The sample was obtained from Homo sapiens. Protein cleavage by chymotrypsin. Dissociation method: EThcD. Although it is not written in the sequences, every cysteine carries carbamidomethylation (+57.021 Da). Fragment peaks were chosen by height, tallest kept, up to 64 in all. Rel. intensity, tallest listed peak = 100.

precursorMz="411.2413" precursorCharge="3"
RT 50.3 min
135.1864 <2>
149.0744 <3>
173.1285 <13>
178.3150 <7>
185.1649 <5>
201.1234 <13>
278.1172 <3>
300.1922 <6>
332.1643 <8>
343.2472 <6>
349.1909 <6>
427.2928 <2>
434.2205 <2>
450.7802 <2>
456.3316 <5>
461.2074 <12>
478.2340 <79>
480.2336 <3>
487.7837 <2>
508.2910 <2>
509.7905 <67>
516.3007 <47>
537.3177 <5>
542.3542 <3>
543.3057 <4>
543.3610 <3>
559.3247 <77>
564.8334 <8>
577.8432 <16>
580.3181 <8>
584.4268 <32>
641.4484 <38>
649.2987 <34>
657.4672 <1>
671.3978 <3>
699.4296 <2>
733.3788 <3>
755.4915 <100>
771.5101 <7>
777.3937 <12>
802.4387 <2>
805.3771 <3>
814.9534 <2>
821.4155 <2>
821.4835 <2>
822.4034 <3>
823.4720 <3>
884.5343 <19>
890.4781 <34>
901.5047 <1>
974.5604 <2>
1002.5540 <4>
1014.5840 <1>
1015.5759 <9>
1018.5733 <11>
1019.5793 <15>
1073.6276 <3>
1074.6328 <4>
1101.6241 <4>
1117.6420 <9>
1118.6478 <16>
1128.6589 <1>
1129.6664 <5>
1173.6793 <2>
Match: SLMENGKIKVL
Probability: 99%
Other candidates: -
Modified residues: none
Molecular formula: C54H98N14O16S
Intensity explained: 81%
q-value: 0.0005
Order taken from the database: none
Assigned peaks:
m/z 755.4915: z7
m/z 478.2340: c4
m/z 559.3247: c10(2+)
m/z 509.7905: c9(2+)
m/z 516.3007: y9(2+)
m/z 641.4484: z6
m/z 649.2987: c6
m/z 890.4781: c8
m/z 584.4268: z5
m/z 884.5343: z8
m/z 201.1234: b2
m/z 173.1285: a2
m/z 777.3937: c7
m/z 461.2074: b4
m/z 1018.5733: c9
m/z 1117.6420: c10
m/z 1015.5759: z9
m/z 564.8334: z10(2+)
m/z 332.1643: b3
m/z 771.5101: y7
m/z 349.1909: c3
m/z 343.2472: z3
m/z 1129.6664: z10+H
m/z 456.3316: z4
m/z 450.7802: y8(2+)
m/z 508.2910: z9(2+)
m/z 657.4672: y6
m/z 1128.6589: z10